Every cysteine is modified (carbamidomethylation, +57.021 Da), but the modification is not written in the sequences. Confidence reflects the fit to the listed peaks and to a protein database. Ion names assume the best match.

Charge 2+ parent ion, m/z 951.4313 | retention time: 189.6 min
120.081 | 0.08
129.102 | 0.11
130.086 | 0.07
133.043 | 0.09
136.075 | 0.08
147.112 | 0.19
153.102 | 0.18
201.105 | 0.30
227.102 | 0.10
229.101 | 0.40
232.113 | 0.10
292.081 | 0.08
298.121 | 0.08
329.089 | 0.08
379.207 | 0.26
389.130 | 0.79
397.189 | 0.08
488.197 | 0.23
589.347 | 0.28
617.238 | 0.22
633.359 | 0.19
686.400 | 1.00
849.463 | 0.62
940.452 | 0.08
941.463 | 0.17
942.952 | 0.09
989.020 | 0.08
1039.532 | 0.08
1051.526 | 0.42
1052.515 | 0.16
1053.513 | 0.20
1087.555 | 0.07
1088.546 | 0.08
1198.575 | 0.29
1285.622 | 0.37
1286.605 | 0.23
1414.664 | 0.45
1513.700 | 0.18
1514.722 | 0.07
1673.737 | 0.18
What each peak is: 120.081 immonium F; 133.043 immonium C(cam); 136.075 immonium Y; 201.105 a2+; 229.101 b2+; 292.081 int. MC; 379.207 y3+; 389.130 b3+; 488.197 b4+; 589.347 y5+; 617.238 b5+; 686.400 y6+; 849.463 y7+; 1051.526 y9+; 1198.575 y10+; 1285.622 y11+; 1414.664 y12+
First choice: PMCVESFSDYPPLGRF 0.99
Modifications: only the fixed ones
Elemental formula: C86H124N20O25S2
Precursor neutral mass: 1900.848 Da
Stretches of unproven order: P1-M2, S8-D9, P12-L13, G14-F16

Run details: Sample from Homo sapiens. Sample conditions: material: colorectal tissue, microdissected cells (FFPE); clinical group: cancer. Dissociation method: HCD.